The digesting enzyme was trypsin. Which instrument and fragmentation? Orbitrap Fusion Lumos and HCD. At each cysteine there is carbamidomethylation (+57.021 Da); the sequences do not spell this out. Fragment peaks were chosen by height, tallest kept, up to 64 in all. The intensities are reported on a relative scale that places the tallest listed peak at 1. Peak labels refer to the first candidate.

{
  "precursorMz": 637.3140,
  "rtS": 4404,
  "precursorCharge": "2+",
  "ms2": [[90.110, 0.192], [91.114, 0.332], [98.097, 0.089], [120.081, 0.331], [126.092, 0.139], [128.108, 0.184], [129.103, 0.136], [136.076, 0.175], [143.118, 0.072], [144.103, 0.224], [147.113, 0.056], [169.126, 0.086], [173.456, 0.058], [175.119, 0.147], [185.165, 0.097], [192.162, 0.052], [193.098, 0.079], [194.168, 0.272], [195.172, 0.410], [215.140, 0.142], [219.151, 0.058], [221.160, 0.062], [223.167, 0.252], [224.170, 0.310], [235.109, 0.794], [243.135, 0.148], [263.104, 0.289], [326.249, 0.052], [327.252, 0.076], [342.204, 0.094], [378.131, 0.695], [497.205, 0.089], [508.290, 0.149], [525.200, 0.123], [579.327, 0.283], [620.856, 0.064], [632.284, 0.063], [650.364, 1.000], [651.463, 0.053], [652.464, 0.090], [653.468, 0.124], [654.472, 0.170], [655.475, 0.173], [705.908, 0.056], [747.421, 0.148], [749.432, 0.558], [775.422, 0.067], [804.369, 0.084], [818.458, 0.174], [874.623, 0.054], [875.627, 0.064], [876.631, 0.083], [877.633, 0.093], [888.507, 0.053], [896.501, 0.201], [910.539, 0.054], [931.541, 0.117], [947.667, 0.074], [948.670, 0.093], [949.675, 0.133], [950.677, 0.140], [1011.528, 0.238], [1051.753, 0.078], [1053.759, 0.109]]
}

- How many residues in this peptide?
  11 residues.

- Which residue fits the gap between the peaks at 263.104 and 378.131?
  The peaks are 115.027 apart, matching aspartate (D) with residue mass 115.027.

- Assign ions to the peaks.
  120.081 = imm(F); 175.119 = y1; 235.109 = a2; 263.104 = b2; 378.131 = b3; 497.205 = a4; 508.290 = y4; 525.200 = b4; 579.327 = y5; 650.364 = y6; 749.432 = y7; 896.501 = y8; 1011.528 = y9

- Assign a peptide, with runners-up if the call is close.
  DFDFVAASFVR
Certainty: 99%
Competing matches: nothing close

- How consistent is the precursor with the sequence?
  The error is -0.3 ppm, given a calculated m/z of 637.3142.

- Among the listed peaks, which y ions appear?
  y1, y4, y5, y6, y7, y8 and y9.